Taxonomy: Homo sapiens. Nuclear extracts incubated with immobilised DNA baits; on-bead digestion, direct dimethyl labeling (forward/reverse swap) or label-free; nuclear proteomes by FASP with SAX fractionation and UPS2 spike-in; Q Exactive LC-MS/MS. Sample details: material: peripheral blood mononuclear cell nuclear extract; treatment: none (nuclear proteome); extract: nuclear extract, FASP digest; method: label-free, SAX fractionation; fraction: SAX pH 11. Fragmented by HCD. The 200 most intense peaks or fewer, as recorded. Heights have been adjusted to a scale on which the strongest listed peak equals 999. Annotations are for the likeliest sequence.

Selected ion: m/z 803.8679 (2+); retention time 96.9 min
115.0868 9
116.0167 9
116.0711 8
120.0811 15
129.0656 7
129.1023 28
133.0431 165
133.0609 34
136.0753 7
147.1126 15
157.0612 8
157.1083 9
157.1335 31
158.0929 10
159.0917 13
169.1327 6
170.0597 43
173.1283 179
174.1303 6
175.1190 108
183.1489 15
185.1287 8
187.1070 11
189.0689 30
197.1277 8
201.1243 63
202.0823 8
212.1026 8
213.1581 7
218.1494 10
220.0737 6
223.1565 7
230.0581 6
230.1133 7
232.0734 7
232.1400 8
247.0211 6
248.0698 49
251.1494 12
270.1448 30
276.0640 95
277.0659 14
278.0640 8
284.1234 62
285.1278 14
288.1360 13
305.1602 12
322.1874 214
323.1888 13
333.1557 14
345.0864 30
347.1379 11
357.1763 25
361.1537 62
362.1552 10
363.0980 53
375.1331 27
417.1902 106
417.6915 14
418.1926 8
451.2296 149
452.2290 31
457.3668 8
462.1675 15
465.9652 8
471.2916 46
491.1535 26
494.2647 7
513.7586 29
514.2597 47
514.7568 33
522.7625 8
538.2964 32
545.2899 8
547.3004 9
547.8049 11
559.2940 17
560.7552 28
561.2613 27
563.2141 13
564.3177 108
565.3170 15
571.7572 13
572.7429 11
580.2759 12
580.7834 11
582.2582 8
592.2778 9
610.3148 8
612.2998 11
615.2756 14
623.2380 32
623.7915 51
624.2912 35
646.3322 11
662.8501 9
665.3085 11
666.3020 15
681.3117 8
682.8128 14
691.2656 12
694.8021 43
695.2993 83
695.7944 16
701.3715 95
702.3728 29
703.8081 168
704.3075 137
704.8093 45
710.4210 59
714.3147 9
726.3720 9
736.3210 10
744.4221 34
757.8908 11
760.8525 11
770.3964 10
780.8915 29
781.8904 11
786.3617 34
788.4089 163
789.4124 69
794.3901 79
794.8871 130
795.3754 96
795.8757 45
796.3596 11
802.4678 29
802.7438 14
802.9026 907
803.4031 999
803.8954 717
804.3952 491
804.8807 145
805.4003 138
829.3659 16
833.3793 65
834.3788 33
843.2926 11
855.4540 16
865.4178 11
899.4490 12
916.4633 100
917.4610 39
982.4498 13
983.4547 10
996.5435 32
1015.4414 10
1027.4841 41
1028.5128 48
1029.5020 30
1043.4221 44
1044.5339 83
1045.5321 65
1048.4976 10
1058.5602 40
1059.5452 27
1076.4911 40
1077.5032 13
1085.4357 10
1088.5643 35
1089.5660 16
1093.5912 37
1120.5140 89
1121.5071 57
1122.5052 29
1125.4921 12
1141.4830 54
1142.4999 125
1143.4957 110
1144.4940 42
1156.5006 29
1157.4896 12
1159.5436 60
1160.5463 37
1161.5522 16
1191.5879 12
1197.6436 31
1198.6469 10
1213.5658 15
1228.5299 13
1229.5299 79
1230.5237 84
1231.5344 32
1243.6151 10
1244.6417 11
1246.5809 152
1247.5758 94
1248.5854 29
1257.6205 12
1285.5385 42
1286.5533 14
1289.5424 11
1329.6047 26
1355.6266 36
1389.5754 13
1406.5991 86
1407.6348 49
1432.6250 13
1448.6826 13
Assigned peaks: {"322.19": "y2", "173.13": "a2", "703.81": "y11(2+)", "133.04": "C(cam) immonium", "788.41": "y6", "1246.58": "y10", "451.23": "y3", "704.31": "y11(2+) isotope", "1142.50": "y9-17", "1143.50": "y9-17 isotope", "175.12": "y1", "564.32": "y4", "916.46": "y7", "701.37": "y5", "1247.58": "y10 isotope", "1406.60": "y11", "1230.52": "y10-17 isotope", "1044.53": "y8", "695.30": "y11-17(2+)", "1229.53": "y10-17", "789.41": "y6 isotope", "1045.53": "y8 isotope", "201.12": "b2", "361.15": "b3", "1159.54": "y9", "363.10": "int C(cam)SD", "623.79": "y10(2+)", "248.07": "int C(cam)S", "514.26": "y8-17(2+)", "704.81": "y11(2+) 2nd isotope", "1043.42": "b9", "694.80": "y11-18(2+)", "1144.49": "y9-17 2nd isotope", "1285.54": "b11", "1027.48": "y8-17", "917.46": "y7 isotope", "1160.55": "y9 isotope", "624.29": "y10(2+) isotope", "514.76": "y8-17(2+) isotope", "1231.53": "y10-17 2nd isotope", "452.23": "y3 isotope", "345.09": "int C(cam)SD-18", "513.76": "y8-18(2+)", "702.37": "y5 isotope", "1156.50": "b10", "1248.59": "y10 2nd isotope", "491.15": "int C(cam)SDQ", "695.79": "y11-17(2+) isotope", "1161.55": "y9 2nd isotope", "565.32": "y4 isotope", "120.08": "F immonium", "615.28": "y10-17(2+)", "333.16": "a3", "571.76": "y9-17(2+)", "323.19": "y2 isotope", "1432.63": "b12", "1389.58": "y11-17", "563.21": "b5", "691.27": "b6", "251.15": "int HL", "899.45": "y7-17", "580.28": "y9(2+)", "305.16": "y2-17", "770.40": "y6-18", "158.09": "y1-17", "362.16": "b3 isotope", "157.11": "y1-18", "522.76": "y8(2+)", "223.16": "int HL-28", "220.07": "int C(cam)S-28", "174.13": "a2 isotope", "230.06": "int C(cam)S-18"}
Top hit: SLC(cam)SDQQSHLEFR, probability 99%
PTMs: carbamidomethylation on C3
Formula: C66H103N21O24S
Calculated mass: 1605.7206 Da
Precursor mass error: +0.4 ppm
Matched intensity: 39%
Cleavages seen: 11 of 12
Organism: Homo sapiens
Stretches of unproven order: S1-L2